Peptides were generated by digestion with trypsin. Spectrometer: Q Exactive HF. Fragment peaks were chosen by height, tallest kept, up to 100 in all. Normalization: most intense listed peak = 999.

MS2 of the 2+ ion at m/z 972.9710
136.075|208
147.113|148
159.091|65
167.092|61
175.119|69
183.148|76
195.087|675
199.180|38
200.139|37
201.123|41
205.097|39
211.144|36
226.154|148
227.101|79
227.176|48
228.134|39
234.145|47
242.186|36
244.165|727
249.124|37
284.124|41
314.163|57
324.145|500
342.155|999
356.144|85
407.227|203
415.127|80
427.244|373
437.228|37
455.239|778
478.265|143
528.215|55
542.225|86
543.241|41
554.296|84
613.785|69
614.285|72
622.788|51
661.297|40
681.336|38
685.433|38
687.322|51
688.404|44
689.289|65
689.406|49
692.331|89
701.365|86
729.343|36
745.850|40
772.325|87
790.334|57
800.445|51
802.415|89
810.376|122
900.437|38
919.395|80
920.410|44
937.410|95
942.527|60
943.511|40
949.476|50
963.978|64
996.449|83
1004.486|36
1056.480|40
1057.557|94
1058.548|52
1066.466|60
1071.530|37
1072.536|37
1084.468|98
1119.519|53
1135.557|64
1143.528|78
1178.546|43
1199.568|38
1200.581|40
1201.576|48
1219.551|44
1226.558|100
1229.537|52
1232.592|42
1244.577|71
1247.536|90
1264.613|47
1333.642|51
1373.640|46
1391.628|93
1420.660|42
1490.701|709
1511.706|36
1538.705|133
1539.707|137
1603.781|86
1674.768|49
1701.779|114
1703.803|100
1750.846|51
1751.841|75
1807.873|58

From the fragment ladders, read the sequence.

A precursor at m/z 972.9710 with charge 2+ means a neutral mass of 1943.927 Da.

Take water plus a proton (19.018) as the start and read the y series from the C-terminus:
y1 147.113: +128.095 = K
y2 244.165: +97.052 = P
y3 407.227: +163.062 = Y
y4 554.296: +147.069 = F
y5 701.365: +147.069 = F
y6 802.415: +101.050 = T
y7 949.476: +147.061 = F
y8 1135.557: +186.081 = W
y9 1264.613: +129.056 = E
y11 1490.701: +226.088 = maybe E + P; order not shown
y12 1603.781: +113.080 = L/I
y13 1750.846: +147.065 = F
y14 1807.873: +57.027 = G
Step from the last y ion to MH+: 137.06 = H

b ions in order from the N-terminus, measured from a proton (1.007):
b2 195.087: +194.080 = maybe G + H; order not shown
b3 342.155: +147.068 = F
b4 455.239: +113.084 = L/I
b6 681.336: +226.097 = maybe E + P; order not shown
b7 810.376: +129.040 = E
b8 996.449: +186.073 = W
b9 1143.528: +147.079 = F
b10 1244.577: +101.049 = T
b11 1391.628: +147.051 = F
b12 1538.705: +147.077 = F
b13 1701.779: +163.074 = Y
Remaining mass between the last b ion and MH+ - H2O: 225.15 = maybe K + P; order not shown

That gives HGFL{226.097}EWFTFFYPK; these steps do not settle the rest. Read L as L or I.

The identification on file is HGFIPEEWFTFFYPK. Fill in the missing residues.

PE weighs 226.095, for the gap of 226.097.
Whole peptide: calculated 1943.925 Da, measured 1943.927.

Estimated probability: 99%
Peak annotations: y1 at 147.113, y2 at 244.165, y3 at 407.227, y4 at 554.296, y5 at 701.365, y6 at 802.415, y7 at 949.476, y8 at 1135.557, y9 at 1264.613, y11 at 1490.701, y11^2 at 745.850, y12 at 1603.781, y13 at 1750.846, y14 at 1807.873, b2 at 195.087, b3 at 342.155, b4 at 455.239, b6 at 681.336, b7 at 810.376, b8 at 996.449, b9 at 1143.528, b10 at 1244.577, b10^2 at 622.788, b11 at 1391.628, b12 at 1538.705, b13 at 1701.779, y2-H2O at 226.154, b3-H2O at 324.145, b4-H2O at 437.228, b10-H2O at 1226.558, b10-H2O^2 at 613.785, b11-H2O at 1373.640, b11-H2O^2 at 687.322, a2 at 167.092, a3 at 314.163, a4 at 427.244, internal IP-CO at 183.148, internal GF at 205.097, internal IP at 211.144, internal PE at 227.101, internal FT at 249.124, internal PEE at 356.144, internal PEEW at 542.225, internal PEEWF at 689.289, internal PEEWFT at 790.334, imm(Y) at 136.075, imm(W) at 159.091, b10-H2O^2 iso1 at 614.285, b12 iso1 at 1539.707, y13 iso1 at 1751.841